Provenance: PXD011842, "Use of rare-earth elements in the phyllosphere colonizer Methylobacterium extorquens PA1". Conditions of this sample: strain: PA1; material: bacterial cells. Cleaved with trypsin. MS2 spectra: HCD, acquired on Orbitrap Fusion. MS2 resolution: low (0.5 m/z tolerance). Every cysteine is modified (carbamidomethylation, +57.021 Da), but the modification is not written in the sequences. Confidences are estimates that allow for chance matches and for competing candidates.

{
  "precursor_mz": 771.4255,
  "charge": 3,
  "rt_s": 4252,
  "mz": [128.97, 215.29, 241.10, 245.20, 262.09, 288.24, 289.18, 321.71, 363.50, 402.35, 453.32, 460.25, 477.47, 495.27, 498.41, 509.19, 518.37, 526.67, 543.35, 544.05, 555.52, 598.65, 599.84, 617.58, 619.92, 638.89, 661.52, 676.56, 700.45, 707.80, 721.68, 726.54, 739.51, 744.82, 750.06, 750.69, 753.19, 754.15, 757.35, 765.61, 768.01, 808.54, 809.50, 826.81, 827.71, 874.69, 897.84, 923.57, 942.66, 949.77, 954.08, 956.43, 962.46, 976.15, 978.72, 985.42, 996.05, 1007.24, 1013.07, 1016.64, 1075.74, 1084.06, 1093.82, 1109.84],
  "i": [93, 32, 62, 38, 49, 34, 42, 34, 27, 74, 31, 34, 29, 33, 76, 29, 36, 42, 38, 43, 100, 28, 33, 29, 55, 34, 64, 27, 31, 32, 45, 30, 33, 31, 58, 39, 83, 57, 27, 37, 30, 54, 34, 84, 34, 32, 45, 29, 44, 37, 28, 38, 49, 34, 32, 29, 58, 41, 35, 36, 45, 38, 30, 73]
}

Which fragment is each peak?
mz,ion
289.18,y3
402.35,y4
1109.84,y11
555.52,y11++
753.19,y15++
826.81,y16++
477.47,b4
661.52,b6
808.54,b7
453.32,b8++
1075.74,b10
956.43,b18++
962.46,y19++ or b9
765.61,prec-H2O+++
809.50,b7 iso1

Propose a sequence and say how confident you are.
KFNSAIFPGLQGGPLM[Oxidation]HVIAAK [very strong, 99%]

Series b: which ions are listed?
b4, b6, b7, b8, b10 and b18.